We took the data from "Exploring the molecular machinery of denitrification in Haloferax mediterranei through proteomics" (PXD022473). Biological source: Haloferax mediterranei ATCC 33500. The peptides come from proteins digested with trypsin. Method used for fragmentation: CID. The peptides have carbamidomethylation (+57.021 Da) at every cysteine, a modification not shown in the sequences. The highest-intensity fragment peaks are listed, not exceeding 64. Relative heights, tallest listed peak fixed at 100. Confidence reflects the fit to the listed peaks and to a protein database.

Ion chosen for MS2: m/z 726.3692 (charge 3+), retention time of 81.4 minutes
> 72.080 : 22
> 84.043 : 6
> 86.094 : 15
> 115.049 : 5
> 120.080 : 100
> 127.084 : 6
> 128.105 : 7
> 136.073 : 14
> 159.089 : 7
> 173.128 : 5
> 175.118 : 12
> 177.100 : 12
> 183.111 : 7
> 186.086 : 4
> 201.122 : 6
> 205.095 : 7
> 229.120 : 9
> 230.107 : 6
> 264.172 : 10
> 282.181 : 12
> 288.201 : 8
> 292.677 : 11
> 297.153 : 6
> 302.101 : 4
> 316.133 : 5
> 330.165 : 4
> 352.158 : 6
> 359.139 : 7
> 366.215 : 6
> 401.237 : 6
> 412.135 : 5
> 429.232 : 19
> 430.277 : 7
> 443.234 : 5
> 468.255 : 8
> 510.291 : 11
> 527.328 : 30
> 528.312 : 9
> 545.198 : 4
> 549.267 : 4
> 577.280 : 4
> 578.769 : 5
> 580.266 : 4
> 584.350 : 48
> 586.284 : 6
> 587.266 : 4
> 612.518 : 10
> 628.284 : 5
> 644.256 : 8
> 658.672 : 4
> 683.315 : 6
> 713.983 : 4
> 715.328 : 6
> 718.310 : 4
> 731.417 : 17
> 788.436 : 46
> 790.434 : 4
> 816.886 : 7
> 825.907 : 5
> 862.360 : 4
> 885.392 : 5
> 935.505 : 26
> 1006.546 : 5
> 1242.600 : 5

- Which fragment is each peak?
  175.118 (y(1)) | 288.201 (y(2)) | 430.277 (y(4)) | 527.328 (y(5)) | 264.172 (y(5)++) | 584.350 (y(6)) | 292.677 (y(6)++) | 731.417 (y(7)) | 366.215 (y(7)++) | 788.436 (y(8)) | 935.505 (y(9)) | 468.255 (y(9)++) | 1006.546 (y(10)) | 201.122 (b(2)) | 429.232 (b(4)) | 528.312 (b(5)) | 1242.600 (b(13)) | 816.886 (y(17)-NH3++) | 183.111 (b(2)-H2O) | 282.181 (b(3)-H2O) | 510.291 (b(5)-H2O) | 173.128 (a(2)) | 401.237 (a(4)) | 177.100 (FG-CO internal) | 186.086 (AN internal) | 205.095 (FG internal) | 297.153 (GPAA internal) | 330.165 (TVE internal) | 72.080 (V immonium) | 84.043 (E-H2O immonium) | 86.094 (L/I immonium) | 120.080 (F immonium)

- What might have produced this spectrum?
  VTVEVGTQANDGAFGFGPAAIR (0.99)